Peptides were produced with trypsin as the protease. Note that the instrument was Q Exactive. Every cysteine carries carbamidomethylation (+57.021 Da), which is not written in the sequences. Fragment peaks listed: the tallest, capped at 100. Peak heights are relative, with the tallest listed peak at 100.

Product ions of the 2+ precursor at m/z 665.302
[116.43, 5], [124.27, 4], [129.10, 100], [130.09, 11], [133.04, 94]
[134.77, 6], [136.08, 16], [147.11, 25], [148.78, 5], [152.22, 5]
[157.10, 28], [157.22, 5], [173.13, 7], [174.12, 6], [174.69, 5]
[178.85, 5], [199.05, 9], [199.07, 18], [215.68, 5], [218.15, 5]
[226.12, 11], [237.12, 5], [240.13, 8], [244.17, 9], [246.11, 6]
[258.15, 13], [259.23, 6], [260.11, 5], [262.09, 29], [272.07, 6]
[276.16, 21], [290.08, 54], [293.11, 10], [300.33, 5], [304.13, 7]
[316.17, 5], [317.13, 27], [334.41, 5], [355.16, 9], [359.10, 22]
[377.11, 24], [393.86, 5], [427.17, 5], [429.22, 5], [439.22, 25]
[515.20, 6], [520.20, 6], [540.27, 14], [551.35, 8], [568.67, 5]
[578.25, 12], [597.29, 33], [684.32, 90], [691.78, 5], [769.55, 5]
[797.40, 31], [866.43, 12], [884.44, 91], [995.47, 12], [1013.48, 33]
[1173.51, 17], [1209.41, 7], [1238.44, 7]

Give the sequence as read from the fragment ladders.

Precursor (2+) at m/z 665.302: neutral mass 1328.589 Da.

For the y series, read from the C-terminus and start from water plus a proton (19.018):
y1 147.11: +128.09 = K
y2 276.16: +129.05 = E
y3 439.22: +163.06 = Y
y4 540.27: +101.05 = T
y5 597.29: +57.02 = G
y6 684.32: +87.03 = S
y7 797.40: +113.08 = L/I
y8 884.44: +87.04 = S
y9 1013.48: +129.04 = E
y10 1173.51: +160.03 = C(+57.02)
Beyond the last y ion, up to the whole peptide (MH+): 156.09 = perhaps R, or G + V (order unknown)

With a proton (1.007) as the starting point, the b ladder from the N-terminus reads:
b(n) 157.10: +156.09 = perhaps R, or G + V (order unknown)
b(n) 317.13: +160.03 = C(+57.02)

Together the steps give [gap 156.09]CESLSGTYEK, with each open stretch written as its mass. L stands for leucine or isoleucine, which have the same mass.

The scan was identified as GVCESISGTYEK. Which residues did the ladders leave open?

Gap 156.09 -> GV (156.090)
Whole peptide: calculated 1328.592 Da, measured 1328.589.

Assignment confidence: very high, 99%
Fragment assignments: 129.10 a2, 133.04 C(cam) immonium, 884.44 y8, 684.32 y6, 290.08 internal-CE, 1013.48 y9, 597.29 y5, 797.40 y7, 262.09 internal-CE-CO, 157.10 b2, 317.13 b3, 147.11 y1, 439.22 y3, 377.11 internal-CES, 359.10 internal-CES-H2O, 276.16 y2, 1173.51 y10, 136.08 Y immonium, 540.27 y4, 258.15 y2-H2O, 866.43 y8-H2O, 995.47 y9-H2O, 578.25 y10-H2O²⁺, 130.09 y1-NH3, 293.11 internal-YE, 272.07 internal-CE-H2O, 515.20 b5-H2O, 246.11 internal-SGT, 260.11 internal-VC